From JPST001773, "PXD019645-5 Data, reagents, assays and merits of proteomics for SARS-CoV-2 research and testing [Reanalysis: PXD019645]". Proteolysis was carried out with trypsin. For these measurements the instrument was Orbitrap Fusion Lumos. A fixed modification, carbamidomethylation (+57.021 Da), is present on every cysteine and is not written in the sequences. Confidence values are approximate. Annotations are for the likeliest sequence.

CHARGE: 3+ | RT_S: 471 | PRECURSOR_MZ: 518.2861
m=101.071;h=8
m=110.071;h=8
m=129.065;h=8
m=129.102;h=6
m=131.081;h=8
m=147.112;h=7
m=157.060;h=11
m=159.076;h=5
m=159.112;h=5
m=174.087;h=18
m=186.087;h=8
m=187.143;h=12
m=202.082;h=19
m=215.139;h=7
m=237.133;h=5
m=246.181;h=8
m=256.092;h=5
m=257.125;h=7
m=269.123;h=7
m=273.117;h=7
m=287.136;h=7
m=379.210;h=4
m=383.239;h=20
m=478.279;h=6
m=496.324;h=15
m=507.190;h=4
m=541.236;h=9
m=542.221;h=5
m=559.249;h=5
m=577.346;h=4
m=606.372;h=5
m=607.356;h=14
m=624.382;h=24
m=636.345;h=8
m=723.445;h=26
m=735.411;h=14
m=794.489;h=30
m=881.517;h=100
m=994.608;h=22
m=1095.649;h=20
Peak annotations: 147.112 (y1 +K), 246.181 (y2 +V), 383.239 (y3 +H), 496.324 (y4 +L), 624.382 (y5 +Q), 723.445 (y6 +V), 794.489 (y7 +A), 881.517 (y8 +S), 994.608 (y9 +L), 1095.649 (y10 +T), 202.082 (b2 +NS), 273.117 (b3 +A), 559.249 (b6 +GQT), 129.102 (y1-H2O), 607.356 (y5-NH3), 256.092 (b3-NH3), 541.236 (b6-H2O), 542.221 (b6-NH3), 174.087 (a2), 129.065 (int. AG), 131.081 (int. SA-CO), 159.076 (int. SA), 186.087 (int. GQ), 187.143 (int. TL-CO), 215.139 (int. TL), 237.133 (int. HV), 257.125 (int. AGQ), 269.123 (int. GQT-H2O), 287.136 (int. GQT), 379.210 (int. QLH), 478.279 (int. VQLH), 101.071 (imm. Q), 110.071 (imm. H)
Possible peptides: {"NSAGQTLSAVQLHVK": 0.99}
Mods: none | Calculated mass: 1551.8369 Da | Bonds covered: 12 of 14 | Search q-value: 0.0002 | Residues the ladder does not order: N1-S2, G4-Q5